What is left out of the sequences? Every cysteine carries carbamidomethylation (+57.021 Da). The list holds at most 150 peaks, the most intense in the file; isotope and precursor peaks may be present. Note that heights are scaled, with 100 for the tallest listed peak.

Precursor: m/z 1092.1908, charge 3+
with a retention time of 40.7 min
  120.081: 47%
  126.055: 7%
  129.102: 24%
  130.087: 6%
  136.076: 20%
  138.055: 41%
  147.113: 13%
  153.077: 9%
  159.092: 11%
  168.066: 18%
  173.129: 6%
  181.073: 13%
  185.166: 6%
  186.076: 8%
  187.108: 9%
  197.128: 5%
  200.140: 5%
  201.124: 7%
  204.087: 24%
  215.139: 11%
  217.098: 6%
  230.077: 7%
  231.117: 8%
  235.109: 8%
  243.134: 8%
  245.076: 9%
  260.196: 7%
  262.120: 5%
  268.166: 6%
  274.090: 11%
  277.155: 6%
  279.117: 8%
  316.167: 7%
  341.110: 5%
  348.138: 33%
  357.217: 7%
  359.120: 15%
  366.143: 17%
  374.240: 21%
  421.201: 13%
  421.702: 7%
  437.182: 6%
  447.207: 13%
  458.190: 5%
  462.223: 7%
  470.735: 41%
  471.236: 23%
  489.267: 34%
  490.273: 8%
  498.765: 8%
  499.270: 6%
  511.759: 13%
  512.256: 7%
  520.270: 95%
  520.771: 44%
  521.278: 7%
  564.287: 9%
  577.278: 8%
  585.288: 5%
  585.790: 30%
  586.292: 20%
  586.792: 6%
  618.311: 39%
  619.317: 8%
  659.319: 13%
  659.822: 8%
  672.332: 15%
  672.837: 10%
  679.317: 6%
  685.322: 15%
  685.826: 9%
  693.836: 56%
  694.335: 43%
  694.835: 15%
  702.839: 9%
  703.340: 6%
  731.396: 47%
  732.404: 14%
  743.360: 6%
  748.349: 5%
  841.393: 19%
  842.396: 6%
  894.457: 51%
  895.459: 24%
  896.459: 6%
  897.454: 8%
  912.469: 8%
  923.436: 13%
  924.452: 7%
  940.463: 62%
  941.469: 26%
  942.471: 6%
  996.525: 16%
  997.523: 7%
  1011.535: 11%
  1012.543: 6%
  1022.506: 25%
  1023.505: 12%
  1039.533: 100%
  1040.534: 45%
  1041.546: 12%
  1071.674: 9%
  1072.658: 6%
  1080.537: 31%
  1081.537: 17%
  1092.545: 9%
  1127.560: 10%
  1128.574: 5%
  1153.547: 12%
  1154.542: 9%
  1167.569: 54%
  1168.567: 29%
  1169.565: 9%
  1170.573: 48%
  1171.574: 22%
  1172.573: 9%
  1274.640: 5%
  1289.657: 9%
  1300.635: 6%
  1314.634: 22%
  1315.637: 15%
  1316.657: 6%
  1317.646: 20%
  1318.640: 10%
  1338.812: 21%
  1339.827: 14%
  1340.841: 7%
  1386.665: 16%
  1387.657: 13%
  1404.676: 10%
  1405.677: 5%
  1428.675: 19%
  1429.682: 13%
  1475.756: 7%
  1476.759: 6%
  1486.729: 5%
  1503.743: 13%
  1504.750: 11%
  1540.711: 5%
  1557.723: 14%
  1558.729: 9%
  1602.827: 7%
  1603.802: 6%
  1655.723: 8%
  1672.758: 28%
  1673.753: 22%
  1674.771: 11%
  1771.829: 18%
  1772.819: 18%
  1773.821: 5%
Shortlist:
#1 [Carbamyl]-HIDREFVVMFSVVDENFSWYLEDNIK - 80%
Observed mass: 3273.551 Da
Fragment assignments:
- b_8, 1039.533
- b_8^2, 520.270
- b_7, 940.463
- b_11-18^2, 693.836
- y_9, 1167.569
- y_7, 894.457
- b_9, 1170.573
- immonium F, 120.081
- y_6, 731.396
- b_8 M+1, 1040.534
- b_8^2 M+1, 520.771
- b_11-18^2 M+1, 694.335
- b_7^2, 470.735
- y_5, 618.311
- y_4, 489.267
- y_8, 1080.537
- b_9^2, 585.790
- y_9 M+1, 1168.567
- y_13, 1672.758
- b_7 M+1, 941.469
- b_8-17, 1022.506
- y_1-18, 129.102
- y_7 M+1, 895.459
- b_7^2 M+1, 471.236
- b_9 M+1, 1171.574
- y_13 M+1, 1673.753
- y_10, 1314.634
- y_3, 374.240
- b_9^2 M+1, 586.292
- immonium Y, 136.076
- b_10, 1317.646
- b_6, 841.393
- y_11, 1428.675
- y_14 M+1, 1772.819
- y_14, 1771.829
- y_8 M+1, 1081.537
- b_11-18, 1386.665
- y_10 M+1, 1315.637
- internal DEN, 359.120
- b_11-18^2 M+2, 694.835
- y_12, 1557.723
- y_6 M+1, 732.404
- b_10^2, 659.319
- y_1, 147.113
- b_1, 181.073
- b_7-17, 923.436
- b_6^2, 421.201
- b_12, 1503.743
- b_11-18 M+1, 1387.657
- y_11 M+1, 1429.682
- b_8-17^2, 511.759
- b_8-17 M+1, 1023.505
- b_8 M+2, 1041.546
- b_9-17, 1153.547
- b_12 M+1, 1504.750
- immonium W, 159.092
- y_13 M+2, 1674.771
- a_8, 1011.535
- internal LE-28, 215.139
- b_11, 1404.676
- b_10 M+1, 1318.640
- internal SV, 187.108
- b_9-17 M+1, 1154.542
- b_9 M+2, 1172.573
- internal DE, 245.076
- y_12 M+1, 1558.729
- a_1, 153.077
- b_11^2, 702.839
- y_9 M+2, 1169.565
- internal LE, 243.134
- internal VM, 231.117
- y_5 M+1, 619.317
- internal MF, 279.117
- y_13-17, 1655.723
- b_10^2 M+1, 659.822
- b_9-17^2, 577.278
- a_7, 912.469
- y_4 M+1, 490.273
- internal FS, 235.109
- internal DN, 230.077
- a_12, 1475.756
- b_8^2 M+2, 521.278
- b_6^2 M+1, 421.702
- y_2, 260.196
- y_3-17, 357.217
- b_7-17^2, 462.223
- b_8-17^2 M+1, 512.256
- b_6 M+1, 842.396
- a_12 M+1, 1476.759
- b_9^2 M+2, 586.792
- internal SWY, 437.182
- b_7 M+2, 942.471
- b_11^2 M+1, 703.340
- a_8 M+1, 1012.543
- y_7 M+2, 896.459
- y_1-17, 130.087
- internal YL, 277.155
- internal FS-18, 217.098
- b_11 M+1, 1405.677
- internal NF, 262.120
- b_12-17, 1486.729
- internal DEN-18, 341.110
- y_14 M+2, 1773.821
- internal VDEN, 458.190

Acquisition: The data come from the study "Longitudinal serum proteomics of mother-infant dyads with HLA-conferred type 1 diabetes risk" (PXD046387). The sample was taken from Homo sapiens. The sample: material: serum; clinical group: HLA-conferred type 1 diabetes risk; time: time of delivery. The protease used was trypsin. MS2 spectra: HCD, acquired on Q Exactive HF.